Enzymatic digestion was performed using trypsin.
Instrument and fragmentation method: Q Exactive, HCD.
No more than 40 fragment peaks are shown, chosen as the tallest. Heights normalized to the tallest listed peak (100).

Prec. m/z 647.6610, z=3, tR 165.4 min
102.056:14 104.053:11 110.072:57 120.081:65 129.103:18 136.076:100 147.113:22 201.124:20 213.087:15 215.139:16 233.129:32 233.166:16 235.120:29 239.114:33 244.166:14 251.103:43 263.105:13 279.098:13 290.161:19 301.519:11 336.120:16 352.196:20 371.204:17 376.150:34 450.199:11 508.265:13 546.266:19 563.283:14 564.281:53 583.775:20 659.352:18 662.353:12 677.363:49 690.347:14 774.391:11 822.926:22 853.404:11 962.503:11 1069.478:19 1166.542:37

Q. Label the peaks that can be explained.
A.
147.11,y1+ +K
690.35,y5+
853.40,y6+ +Y
1069.48,y8+ +SE
1166.54,y9+ +P
583.78,y9++
215.14,b2+ +IT
563.28,b5+ +SNF
662.35,b6+ +V
129.10,y1-H2O+
450.20,internal TSNF
102.06,Imm-E
120.08,Imm-F
136.08,Imm-Y

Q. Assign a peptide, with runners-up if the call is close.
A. ITSNFVIPSEYWVEEK
Match confidence: confident, 99%

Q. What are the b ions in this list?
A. b2, b5 and b6.

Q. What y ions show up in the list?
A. y1, y5, y6, y8 and y9.